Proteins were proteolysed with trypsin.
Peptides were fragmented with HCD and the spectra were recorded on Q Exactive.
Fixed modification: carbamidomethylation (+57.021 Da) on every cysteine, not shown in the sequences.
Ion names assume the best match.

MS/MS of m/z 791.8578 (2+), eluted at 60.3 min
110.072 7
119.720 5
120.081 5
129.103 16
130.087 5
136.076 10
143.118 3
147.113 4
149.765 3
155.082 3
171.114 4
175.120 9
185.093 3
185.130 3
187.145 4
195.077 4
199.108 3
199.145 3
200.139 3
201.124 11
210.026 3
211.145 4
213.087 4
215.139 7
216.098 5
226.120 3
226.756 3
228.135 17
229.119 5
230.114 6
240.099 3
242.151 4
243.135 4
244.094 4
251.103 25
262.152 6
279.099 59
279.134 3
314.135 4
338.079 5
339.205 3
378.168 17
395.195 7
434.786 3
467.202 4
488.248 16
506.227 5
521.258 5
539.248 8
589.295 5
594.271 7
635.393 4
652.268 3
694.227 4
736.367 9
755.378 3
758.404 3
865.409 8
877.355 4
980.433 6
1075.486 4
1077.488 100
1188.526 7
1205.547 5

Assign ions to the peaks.
175.120,y1
262.152,y2
488.248,y4
589.295,y5
736.367,y6
865.409,y7
980.433,y8
1077.488,y9
539.248,y9 2+
1205.547,y10
279.099,b2
378.168,b3
506.227,b4
1188.526,y10-NH3
594.271,y10-H2O 2+
251.103,a2
171.114,TP-CO internal
185.093,PD-CO internal
199.108,TP internal
200.139,VQ-CO internal
213.087,PD internal
226.120,QP internal
228.135,VQ internal
314.135,PES internal
120.081,Imm-F
136.076,Imm-Y

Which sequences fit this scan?
#1 DYVQPDEFTPESR - secure, 99%

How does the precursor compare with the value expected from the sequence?
Theoretical m/z = 791.8546, thus error = +4.0 ppm.

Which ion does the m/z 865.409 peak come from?
Peak m/z 865.409 -> y7: the last 7 residues (EFTPESR), charge 1+.

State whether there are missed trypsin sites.
None.